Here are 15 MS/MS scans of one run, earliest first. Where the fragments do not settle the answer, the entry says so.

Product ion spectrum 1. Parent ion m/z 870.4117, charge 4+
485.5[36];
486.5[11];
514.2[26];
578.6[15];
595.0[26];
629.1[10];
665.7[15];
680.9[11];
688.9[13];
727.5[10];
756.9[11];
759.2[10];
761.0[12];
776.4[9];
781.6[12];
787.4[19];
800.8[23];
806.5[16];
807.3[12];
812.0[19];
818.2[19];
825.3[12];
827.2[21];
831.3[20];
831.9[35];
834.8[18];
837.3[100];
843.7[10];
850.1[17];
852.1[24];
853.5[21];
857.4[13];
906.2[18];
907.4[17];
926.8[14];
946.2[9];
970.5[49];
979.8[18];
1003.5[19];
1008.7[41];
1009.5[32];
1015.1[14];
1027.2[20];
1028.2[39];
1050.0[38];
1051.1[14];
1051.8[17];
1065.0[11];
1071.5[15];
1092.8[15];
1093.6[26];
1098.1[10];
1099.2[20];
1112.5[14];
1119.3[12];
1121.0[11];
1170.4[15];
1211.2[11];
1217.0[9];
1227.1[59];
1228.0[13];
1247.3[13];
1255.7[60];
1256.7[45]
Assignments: no ion series assigned
ID: not identified

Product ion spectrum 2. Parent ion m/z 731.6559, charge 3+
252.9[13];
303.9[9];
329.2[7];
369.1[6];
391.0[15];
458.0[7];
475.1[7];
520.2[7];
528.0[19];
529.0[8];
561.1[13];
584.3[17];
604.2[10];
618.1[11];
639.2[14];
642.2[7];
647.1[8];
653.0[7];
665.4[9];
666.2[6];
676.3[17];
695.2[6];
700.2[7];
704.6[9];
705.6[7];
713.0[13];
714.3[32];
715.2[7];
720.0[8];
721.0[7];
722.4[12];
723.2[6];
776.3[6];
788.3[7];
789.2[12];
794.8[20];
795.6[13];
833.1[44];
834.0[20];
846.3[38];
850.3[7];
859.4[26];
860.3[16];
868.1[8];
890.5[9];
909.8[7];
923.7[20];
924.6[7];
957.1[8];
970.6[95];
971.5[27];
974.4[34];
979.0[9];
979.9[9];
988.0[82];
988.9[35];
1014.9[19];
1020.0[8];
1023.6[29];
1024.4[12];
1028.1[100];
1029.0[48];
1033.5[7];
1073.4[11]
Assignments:
y4: 475.1
y5: 604.2
y11++: 720.0
y12++: 776.3
y13++: 833.1
y14++: 890.5
y15++: 970.6
y16++: 1028.1
b2: 252.9
b4: 528.0
b8++: 520.2
b9++: 584.3
b12++: 794.8
b13++: 859.4
b14++: 923.7
b15++: 988.0
b16++: 1023.6
y3-H2O: 329.2
b15-H2O++: 979.0
b4 iso1: 529.0
ID: HDC(cam)DLLREQYEEEQEAK selected as M+1
ID confidence: 90%
Share of listed intensity explained: 48%; Backbone bonds with an ion: 13 of 16

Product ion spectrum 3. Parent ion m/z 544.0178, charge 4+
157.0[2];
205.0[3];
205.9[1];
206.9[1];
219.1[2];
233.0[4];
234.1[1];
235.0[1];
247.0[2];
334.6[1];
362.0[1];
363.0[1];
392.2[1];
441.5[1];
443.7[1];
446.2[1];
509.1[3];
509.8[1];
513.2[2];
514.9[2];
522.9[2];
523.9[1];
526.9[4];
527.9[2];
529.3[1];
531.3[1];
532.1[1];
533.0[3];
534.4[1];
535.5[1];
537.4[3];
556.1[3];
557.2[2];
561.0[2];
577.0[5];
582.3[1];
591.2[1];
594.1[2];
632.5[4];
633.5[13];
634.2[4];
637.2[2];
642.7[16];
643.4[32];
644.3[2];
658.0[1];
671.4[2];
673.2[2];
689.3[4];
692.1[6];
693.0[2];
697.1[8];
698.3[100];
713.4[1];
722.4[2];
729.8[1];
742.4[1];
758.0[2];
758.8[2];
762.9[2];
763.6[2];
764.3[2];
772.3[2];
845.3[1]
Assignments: no ion series assigned
ID: not identified

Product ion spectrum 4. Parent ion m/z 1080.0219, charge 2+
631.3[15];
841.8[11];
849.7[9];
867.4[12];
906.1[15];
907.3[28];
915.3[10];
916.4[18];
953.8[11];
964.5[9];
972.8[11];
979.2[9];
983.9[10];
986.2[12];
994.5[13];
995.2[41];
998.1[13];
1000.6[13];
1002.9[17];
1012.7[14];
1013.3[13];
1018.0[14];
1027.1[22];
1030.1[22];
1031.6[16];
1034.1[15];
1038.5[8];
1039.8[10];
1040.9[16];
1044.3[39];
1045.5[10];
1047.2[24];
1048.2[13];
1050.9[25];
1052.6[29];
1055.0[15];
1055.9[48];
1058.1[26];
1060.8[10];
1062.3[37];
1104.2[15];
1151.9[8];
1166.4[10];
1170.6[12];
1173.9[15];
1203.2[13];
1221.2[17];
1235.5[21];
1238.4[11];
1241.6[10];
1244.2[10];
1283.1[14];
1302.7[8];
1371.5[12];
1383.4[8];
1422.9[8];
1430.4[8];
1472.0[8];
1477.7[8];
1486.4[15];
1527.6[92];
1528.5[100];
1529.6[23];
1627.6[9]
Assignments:
y9: 915.3
y10: 1044.3
y14: 1430.4
y15: 1527.6
y19++: 1000.6
b6: 631.3
y10 iso1: 1045.5
y15 iso1: 1528.5
ID: ASMLEVPGAEEEPATGDLVSR selected as M+1
ID confidence: 60%
Other possibilities: something unlisted (40%)

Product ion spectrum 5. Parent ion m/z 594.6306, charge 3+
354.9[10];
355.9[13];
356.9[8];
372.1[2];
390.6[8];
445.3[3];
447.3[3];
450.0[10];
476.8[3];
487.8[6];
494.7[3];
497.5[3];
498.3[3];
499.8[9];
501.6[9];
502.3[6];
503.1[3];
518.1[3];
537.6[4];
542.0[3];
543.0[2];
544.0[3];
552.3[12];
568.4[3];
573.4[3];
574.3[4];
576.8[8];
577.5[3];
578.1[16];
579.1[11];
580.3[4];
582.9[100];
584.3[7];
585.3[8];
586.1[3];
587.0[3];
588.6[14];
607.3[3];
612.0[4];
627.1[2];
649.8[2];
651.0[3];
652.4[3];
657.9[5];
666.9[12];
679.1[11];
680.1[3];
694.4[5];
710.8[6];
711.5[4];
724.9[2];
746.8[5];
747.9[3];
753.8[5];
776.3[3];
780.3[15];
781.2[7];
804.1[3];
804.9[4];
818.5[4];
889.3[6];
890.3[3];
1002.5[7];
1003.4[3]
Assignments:
y3: 450.0
y4: 578.1
y5: 679.1
y6: 780.3
y6++: 390.6
b4: 518.1
b6: 776.3
b7: 889.3
b8: 1002.5
b8++: 501.6
b9++: 552.3
b11++: 666.9
parent-H2O+++: 588.6
y5 iso1: 680.1
y6 iso1: 781.2
b7 iso1: 890.3
b8 iso1: 1003.4
ID: KQ(deam)FLEELLTTQC(cam)DR
ID confidence: 95%
Share of listed intensity explained: 32%; Backbone bonds with an ion: 7 of 13; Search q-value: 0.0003

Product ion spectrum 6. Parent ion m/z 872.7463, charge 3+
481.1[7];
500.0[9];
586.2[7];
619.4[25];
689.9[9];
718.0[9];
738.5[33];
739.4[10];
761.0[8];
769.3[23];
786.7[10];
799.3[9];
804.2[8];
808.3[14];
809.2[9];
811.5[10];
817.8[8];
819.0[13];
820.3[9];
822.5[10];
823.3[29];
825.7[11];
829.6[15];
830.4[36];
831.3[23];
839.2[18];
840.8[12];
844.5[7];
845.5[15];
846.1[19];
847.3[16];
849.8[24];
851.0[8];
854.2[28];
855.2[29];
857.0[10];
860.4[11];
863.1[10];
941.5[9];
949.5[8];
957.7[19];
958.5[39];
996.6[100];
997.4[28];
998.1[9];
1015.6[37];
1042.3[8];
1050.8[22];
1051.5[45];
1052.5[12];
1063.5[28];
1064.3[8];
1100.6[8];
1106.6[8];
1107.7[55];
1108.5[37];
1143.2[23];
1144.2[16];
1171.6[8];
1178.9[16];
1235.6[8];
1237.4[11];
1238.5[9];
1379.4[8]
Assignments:
y6: 808.3
y10++: 619.4
y14++: 840.8
y17++: 1015.6
y19++: 1107.7
y20++: 1143.2
y21++: 1178.9
b7: 586.2
b14++: 689.9
b15++: 738.5
b17++: 839.2
y6 iso1: 809.2
ID: AGMAAIADPHSQLDPNSMYQELQK selected as M+1
ID confidence: 75%
Other possibilities: AGMAAIADPHSQLDPN(deam)SMYQELQK (5%); something unlisted (20%)

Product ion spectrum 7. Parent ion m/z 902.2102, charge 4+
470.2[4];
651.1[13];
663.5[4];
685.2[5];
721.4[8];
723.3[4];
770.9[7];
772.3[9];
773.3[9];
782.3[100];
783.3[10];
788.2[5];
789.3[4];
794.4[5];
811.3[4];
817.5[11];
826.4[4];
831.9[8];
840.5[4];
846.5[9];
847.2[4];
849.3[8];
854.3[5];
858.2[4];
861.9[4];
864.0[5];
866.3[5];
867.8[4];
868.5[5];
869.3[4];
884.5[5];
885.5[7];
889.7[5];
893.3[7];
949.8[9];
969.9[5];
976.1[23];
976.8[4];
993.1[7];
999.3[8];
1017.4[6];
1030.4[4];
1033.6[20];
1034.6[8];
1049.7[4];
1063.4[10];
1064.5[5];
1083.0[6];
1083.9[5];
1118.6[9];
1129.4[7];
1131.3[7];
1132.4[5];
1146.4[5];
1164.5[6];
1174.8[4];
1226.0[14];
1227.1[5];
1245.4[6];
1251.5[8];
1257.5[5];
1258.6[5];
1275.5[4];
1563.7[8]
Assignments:
y12++: 663.5
y16++: 846.5
y20++: 1083.0
y21++: 1118.6
y24+++: 849.3
b12: 1257.5
y7-H2O: 773.3
b30-H2O++: 1563.7
y19++ or a10: 1033.6
b12 iso1: 1258.6
ID: YGVGEPLESEPVLAVNPYGPPDPPKN(deam)PEVTTITK
ID confidence: 40%
Other possibilities: YGVGEPLESEPVLAVN(deam)PYGPPDPPKNPEVTTITK (30%); something unlisted (30%)
The peaks do not settle the modification site.

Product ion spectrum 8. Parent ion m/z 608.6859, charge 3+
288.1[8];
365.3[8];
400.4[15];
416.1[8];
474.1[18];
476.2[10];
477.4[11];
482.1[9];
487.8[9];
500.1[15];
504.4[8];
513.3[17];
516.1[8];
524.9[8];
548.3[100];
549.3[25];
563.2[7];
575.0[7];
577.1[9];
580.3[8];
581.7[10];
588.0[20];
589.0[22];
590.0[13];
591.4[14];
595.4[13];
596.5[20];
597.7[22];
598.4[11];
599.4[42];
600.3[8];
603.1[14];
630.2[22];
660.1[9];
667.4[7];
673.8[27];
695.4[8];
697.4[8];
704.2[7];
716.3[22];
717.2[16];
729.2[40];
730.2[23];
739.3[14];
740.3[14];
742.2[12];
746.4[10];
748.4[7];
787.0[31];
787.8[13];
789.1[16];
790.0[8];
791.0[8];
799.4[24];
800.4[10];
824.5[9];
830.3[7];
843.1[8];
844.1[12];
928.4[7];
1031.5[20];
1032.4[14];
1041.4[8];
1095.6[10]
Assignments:
y7: 799.4
y7++: 400.4
y9++: 500.1
y10: 1095.6
y10++: 548.3
y11++: 597.7
y13++: 697.4
b6: 630.2
b7: 729.2
b10++: 513.3
b13++: 660.1
b14++: 716.3
b10-H2O++: 504.4
b16-H2O++: 830.3
b7 iso1: 730.2
y7 iso1: 800.4
ID: PSVFAQVPQAPPVLVFK
ID confidence: 80%
Other possibilities: something unlisted (20%)

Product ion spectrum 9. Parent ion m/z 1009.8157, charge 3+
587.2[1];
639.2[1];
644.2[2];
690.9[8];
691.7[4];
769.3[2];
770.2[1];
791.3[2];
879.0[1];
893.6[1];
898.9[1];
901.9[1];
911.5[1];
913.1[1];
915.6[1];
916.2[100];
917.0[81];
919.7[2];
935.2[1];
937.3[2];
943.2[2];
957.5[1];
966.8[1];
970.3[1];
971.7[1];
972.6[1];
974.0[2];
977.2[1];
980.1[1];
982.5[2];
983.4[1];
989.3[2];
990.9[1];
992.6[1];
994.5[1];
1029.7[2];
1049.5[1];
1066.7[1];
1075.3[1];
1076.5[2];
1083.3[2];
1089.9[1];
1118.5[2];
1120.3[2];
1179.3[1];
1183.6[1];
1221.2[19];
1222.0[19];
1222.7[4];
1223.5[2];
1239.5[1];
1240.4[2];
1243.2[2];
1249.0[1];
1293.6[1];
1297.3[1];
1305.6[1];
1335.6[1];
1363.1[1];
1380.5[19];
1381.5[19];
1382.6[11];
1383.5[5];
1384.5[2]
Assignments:
b17-H2O++: 937.3
ID: LDGQQEPQPFVTSDVYSSDAAFGGILER selected as M+1
ID confidence: 45%
Other possibilities: something unlisted (55%)

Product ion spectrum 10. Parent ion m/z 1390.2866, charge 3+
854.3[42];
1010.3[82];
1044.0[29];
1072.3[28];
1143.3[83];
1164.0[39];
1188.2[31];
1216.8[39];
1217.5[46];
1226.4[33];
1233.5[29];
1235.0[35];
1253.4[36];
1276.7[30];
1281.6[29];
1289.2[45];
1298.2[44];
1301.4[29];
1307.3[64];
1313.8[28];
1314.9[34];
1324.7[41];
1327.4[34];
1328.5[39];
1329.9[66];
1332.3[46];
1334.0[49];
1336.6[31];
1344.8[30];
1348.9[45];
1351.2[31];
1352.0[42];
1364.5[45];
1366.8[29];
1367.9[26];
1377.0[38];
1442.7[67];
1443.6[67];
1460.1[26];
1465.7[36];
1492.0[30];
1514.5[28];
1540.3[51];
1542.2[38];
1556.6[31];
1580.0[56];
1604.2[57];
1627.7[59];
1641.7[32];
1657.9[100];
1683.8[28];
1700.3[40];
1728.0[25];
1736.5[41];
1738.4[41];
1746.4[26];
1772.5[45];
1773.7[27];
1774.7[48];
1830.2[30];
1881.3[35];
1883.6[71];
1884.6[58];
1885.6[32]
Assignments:
y7: 854.3
y9: 1010.3
y11: 1226.4
y12: 1327.4
y13: 1442.7
y16: 1773.7
y19++: 1044.0
y21++: 1143.3
y22++: 1216.8
y24++: 1314.9
b14: 1736.5
b15: 1883.6
b22++: 1307.3
b29++: 1657.9
b31++: 1772.5
b32++: 1830.2
b10-H2O: 1233.5
y13 iso1: 1443.6
b15 iso1: 1884.6
ID: DKC(cam)PC(cam)C(cam)YGPLEC(cam)PVFPTELAFALDTSEGVTQDTFSR selected as M+1
ID confidence: 40%
Other possibilities: something unlisted (60%)

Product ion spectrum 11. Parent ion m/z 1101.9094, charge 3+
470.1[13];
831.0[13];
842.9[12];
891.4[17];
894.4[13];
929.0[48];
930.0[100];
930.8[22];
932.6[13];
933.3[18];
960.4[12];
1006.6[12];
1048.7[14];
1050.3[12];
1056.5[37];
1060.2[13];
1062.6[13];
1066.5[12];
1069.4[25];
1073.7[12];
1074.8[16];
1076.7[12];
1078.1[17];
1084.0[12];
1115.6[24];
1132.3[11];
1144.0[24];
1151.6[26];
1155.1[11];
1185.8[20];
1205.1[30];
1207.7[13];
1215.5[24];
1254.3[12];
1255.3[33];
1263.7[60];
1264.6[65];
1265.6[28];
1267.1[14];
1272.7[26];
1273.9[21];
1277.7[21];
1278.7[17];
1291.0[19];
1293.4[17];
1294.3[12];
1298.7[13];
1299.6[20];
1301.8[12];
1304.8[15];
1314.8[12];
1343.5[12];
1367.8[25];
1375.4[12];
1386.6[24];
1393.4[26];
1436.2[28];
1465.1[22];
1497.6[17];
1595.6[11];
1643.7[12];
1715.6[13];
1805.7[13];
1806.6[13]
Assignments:
y9: 960.4
y10: 1073.7
y12: 1272.7
y15++: 831.0
y22++: 1155.1
y29++: 1595.6
b16: 1805.7
b20++: 1115.6
b24++: 1314.8
y10-NH3: 1056.5
b16-H2O++: 894.4
b16 iso1: 1806.6
ID: LVYPPFFMGLGASVYYPQQAITIAQITGEK selected as M+1
ID confidence: 60%
Other possibilities: something unlisted (40%)

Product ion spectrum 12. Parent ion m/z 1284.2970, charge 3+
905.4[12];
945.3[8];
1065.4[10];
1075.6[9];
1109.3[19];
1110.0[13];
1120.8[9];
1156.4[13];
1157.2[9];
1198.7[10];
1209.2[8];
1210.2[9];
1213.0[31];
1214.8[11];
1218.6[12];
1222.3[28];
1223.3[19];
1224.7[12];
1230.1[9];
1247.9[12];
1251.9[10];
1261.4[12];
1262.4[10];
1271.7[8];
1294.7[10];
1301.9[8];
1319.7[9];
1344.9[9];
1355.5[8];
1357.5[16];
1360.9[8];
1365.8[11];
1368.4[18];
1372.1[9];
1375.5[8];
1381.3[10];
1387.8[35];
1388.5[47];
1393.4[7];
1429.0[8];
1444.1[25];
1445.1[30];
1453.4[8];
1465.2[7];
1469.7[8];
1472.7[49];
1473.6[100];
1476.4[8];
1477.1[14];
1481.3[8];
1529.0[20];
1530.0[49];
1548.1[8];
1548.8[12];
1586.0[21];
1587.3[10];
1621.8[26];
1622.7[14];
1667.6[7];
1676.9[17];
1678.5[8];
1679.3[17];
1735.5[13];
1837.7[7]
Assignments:
y8: 1109.3
y9: 1222.3
y22++: 1388.5
y23++: 1445.1
y24++: 1473.6
y25++: 1530.0
y28++: 1678.5
y29++: 1735.5
b9: 905.4
b11: 1075.6
b12: 1261.4
b10-NH3: 945.3
y9 iso1: 1223.3
b12 iso1: 1262.4
ID: NAPVLLALLGIWYINCYGCETHALLPYDQYMHR
ID confidence: 90%
Share of listed intensity explained: 36%; Backbone bonds with an ion: 9 of 32; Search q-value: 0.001

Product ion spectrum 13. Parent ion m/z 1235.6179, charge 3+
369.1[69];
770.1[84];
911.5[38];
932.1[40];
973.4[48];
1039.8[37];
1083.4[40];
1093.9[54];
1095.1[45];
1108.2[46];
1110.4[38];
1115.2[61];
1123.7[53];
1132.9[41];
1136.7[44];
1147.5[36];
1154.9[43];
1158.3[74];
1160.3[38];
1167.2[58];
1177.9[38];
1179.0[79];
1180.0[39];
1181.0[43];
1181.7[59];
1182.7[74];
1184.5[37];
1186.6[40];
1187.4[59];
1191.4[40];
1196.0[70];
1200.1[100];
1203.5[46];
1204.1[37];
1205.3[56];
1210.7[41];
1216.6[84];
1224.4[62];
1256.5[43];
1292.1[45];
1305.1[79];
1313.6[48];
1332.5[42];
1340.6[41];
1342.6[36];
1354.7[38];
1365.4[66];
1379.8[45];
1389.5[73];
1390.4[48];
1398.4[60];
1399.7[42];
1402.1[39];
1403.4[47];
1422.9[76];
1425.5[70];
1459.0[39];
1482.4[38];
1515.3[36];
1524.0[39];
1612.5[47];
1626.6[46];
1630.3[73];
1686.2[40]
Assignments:
y9: 973.4
y12: 1332.5
y13: 1389.5
b20++: 1093.9
b21++: 1158.3
b26++: 1422.9
b22++ or y33+++: 1186.6
y13 iso1: 1390.4
ID: FDPQDMDKNVNAIQTVSGILQGPFDLGNQLLGMK selected as M+1
ID confidence: 30%
Other possibilities: something unlisted (70%)

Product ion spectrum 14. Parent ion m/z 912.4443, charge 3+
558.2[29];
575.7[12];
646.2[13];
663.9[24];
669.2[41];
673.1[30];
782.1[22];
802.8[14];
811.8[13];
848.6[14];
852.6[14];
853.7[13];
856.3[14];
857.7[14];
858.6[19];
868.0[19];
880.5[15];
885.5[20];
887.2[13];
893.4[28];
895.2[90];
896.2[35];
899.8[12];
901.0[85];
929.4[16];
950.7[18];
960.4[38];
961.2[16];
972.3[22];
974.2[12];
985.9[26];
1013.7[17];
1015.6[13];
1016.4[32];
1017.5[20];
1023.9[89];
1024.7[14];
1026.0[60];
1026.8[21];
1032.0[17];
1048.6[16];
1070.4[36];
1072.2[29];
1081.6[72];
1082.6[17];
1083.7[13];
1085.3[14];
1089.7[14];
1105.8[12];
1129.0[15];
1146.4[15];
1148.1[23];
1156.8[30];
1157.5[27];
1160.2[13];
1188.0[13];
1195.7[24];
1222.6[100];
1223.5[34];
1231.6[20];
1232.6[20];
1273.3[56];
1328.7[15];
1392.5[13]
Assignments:
y5: 669.2
y6: 782.1
y7: 929.4
y8: 1016.4
y11: 1392.5
y18++: 1023.9
y19++: 1081.6
y8 iso1: 1017.5
ID: IM(ox)TLVDPN(deam)GQGTVTFQSFIDFMTR
ID confidence: 10%
Other possibilities: IMTLVDPN(deam)GQGTVTFQSFIDFM(ox)TR (10%); IMTLVDP(ox)N(deam)GQGTVTFQSFIDFMTR (5%); something unlisted (75%)
The peaks do not settle the modification site.

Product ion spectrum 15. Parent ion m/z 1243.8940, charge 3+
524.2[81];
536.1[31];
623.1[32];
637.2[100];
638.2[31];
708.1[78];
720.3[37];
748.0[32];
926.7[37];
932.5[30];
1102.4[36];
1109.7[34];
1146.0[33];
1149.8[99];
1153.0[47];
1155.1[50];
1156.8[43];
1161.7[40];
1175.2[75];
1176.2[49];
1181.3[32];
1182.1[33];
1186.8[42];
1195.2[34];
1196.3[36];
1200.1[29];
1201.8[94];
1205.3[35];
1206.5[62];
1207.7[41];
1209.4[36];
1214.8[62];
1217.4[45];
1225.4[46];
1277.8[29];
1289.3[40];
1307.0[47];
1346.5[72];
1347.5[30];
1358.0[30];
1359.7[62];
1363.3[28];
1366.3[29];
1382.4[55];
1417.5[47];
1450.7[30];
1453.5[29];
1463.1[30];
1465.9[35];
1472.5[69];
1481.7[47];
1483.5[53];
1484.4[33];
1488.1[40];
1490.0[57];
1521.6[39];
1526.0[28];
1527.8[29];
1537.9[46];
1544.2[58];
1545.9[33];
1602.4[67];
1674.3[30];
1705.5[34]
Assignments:
y5: 623.1
y10: 1289.3
y11: 1346.5
y12: 1417.5
y20++: 1146.0
b13: 1382.4
b18++: 926.7
b22++: 1156.8
y11 iso1: 1347.5
ID: FMLN(deam)GALTIGTM(ox)DGANVEMAEEAGEENFFIFGMR
ID confidence: 20%
Other possibilities: FM(ox)LN(deam)GALTIGTMDGANVEMAEEAGEENFFIFGMR (15%); FMLNGALTIGTM(ox)DGANVEMAEEAGEENFFIFGMR selected as M+1 (10%); FMLN(deam)GALTIGTMDGANVEM(ox)AEEAGEENFFIFGMR (5%); something unlisted (50%)

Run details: The sample was digested using trypsin. Fragmentation technique: CID. Fragment m/z values are accurate only to about 0.5.